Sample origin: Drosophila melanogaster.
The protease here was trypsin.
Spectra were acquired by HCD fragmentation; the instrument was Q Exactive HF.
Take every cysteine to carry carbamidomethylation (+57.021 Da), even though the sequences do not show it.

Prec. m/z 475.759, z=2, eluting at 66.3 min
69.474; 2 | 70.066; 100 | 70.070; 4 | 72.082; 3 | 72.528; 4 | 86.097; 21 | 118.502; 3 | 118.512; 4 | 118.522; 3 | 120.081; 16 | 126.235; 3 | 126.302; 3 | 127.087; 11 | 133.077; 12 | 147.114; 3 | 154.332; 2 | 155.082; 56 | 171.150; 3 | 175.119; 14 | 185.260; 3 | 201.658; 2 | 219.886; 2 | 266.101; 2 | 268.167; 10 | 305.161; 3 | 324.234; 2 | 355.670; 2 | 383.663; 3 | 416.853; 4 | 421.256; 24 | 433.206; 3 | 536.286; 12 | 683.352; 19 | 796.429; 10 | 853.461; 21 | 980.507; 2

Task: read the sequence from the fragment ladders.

The uncharged mass of the precursor at m/z 475.759 (2+) is 949.503 Da.

The y series is read from the C-terminus and starts from water plus a proton (19.018):
y1 175.119: +156.101 = R
y3 421.256: +246.137 = perhaps F + V (order unknown)
y4 536.286: +115.030 = D
y5 683.352: +147.066 = F
y6 796.429: +113.077 = L/I
y7 853.461: +57.032 = G
Remaining mass between the last y ion and MH+: 97.05 = P

Start at 1.007 (a proton) and follow the b series from the N-terminus:
b2 155.082: +154.075 = perhaps G + P (order unknown)
b3 268.167: +113.085 = L/I

What the steps support is PGLFD[246.137 Da]R; they leave the rest open. Each L may be isoleucine.

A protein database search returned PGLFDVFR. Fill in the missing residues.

246.137 = VF (calculated 246.137)
Whole peptide: calculated 949.502 Da, measured 949.503.

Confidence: confident
Marked peaks: 70.066 -> Imm-P | 155.082 -> b2 | 421.256 -> y3 | 86.097 -> Imm-L/I | 853.461 -> y7 | 683.352 -> y5 | 120.081 -> Imm-F | 175.119 -> y1 | 536.286 -> y4 | 127.087 -> a2 | 268.167 -> b3 | 796.429 -> y6 | 305.161 -> y2-NH3 | 72.082 -> Imm-V